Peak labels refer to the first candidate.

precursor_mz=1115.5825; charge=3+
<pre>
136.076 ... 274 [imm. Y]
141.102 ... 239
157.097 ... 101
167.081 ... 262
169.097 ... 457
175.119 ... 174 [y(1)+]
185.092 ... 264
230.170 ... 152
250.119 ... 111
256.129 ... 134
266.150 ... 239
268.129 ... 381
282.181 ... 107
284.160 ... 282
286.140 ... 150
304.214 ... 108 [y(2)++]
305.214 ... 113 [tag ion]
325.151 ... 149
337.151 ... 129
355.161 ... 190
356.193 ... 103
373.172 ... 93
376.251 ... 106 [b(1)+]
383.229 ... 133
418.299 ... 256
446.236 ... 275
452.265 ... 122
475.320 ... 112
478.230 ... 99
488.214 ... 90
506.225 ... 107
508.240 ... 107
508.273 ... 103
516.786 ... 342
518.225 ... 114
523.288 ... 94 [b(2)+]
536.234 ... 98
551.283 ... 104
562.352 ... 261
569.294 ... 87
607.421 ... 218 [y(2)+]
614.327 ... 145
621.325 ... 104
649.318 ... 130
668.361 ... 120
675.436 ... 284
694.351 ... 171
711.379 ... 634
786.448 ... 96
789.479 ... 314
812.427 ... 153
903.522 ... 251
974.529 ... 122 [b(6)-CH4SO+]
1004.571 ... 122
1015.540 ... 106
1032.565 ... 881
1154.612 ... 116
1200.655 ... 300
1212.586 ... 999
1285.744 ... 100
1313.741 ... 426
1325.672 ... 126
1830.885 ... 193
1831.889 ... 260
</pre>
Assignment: (+304.21)-AM(+15.99)LSWEPPLEDGGSEITNYIVDK(+304.21)R (tentative)

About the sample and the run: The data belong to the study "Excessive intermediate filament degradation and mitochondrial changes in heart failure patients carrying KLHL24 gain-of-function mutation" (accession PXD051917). The sample analysed here came from Homo sapiens. Protein digestion was performed with trypsin. Tandem mass spectra were obtained on Orbitrap Exploris 480 by means of HCD fragmentation.